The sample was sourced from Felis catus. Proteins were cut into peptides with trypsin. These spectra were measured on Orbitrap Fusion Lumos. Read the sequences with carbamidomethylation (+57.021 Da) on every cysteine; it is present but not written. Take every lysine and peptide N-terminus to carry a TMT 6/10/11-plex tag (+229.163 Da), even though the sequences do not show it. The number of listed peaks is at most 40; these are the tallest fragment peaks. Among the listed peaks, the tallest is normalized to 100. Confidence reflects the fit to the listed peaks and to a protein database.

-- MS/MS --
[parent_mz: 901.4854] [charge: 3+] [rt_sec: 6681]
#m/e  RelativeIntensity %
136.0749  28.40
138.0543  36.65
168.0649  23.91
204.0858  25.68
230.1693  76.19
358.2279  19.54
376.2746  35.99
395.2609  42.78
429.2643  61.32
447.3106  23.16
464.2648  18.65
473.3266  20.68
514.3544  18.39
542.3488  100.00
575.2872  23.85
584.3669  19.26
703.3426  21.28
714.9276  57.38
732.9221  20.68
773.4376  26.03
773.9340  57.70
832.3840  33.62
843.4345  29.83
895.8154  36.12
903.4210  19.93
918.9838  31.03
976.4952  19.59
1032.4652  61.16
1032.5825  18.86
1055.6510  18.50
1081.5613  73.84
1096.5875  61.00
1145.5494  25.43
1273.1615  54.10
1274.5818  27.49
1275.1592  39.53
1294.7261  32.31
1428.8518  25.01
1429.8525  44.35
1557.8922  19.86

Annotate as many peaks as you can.
y1 +K = 376.2746, y2 +P = 473.3266, y7 = 1055.6510, y10 +PLY = 1428.8518, y10++ = 714.9276, y11 +E = 1557.8922, b3 +SEE = 575.2872, b4 +Q = 703.3426, b5 +E = 832.3840, b6 +A = 903.4210, b7 +E = 1032.4652, b8 +L = 1145.5494, b9 +E = 1274.5818, precursor-NH3+++ = 895.8154, Imm-Y = 136.0749, whole tag = 230.1693

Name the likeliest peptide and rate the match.
1) SEEQEAELEPLYAQINRPK (0.99)

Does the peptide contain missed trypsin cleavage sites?
None present.

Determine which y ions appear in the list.
y1, y2, y7, y10 and y11.